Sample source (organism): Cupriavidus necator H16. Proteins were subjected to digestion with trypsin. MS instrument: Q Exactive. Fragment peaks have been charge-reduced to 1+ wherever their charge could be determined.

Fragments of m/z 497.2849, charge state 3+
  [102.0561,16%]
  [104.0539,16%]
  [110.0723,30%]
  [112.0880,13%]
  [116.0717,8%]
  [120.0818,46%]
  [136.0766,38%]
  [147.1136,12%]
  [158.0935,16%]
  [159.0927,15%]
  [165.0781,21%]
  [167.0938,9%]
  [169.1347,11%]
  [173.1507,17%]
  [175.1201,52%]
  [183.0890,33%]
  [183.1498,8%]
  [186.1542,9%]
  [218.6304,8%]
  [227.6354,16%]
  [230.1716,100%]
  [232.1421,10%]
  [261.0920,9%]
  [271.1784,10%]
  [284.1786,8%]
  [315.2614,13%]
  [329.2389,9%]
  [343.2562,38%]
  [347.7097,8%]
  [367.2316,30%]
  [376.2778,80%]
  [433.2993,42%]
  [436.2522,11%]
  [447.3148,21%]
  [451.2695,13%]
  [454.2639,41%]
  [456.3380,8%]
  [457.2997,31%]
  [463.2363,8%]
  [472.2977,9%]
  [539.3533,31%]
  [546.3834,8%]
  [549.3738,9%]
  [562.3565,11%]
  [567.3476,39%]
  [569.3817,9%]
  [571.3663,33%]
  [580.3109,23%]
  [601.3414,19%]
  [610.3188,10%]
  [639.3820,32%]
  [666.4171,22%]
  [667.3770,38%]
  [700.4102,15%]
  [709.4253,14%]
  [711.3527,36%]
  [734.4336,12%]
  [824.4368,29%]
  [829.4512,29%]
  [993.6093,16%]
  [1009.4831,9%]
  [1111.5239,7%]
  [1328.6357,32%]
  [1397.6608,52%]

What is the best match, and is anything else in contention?
[+229.1629]-HSLVLMEYLR (very strong)

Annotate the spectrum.
Imm-E (102.0561), Imm-M (104.0539), Imm-H (110.0723), Imm-R-NH3 (112.0880), Imm-Y (136.0766), y1-NH3 (158.0935), y1 (175.1201), b2-H2O 2+ (218.6304), b2 2+ (227.6354), whole tag (230.1716), y2-NH3 (271.1784), b3 2+ (284.1786), b1 (367.2316), b2-H2O (436.2522), y3 (451.2695), b2 (454.2639), a3 (539.3533), b3 (567.3476), y4 (580.3109), b4 (666.4171), y5 (711.3527), y6 (824.4368)

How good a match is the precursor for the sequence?
By calculation the m/z is 497.2848, which means an error of +0.2 ppm.

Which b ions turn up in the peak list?
b1, b2, b3 and b4.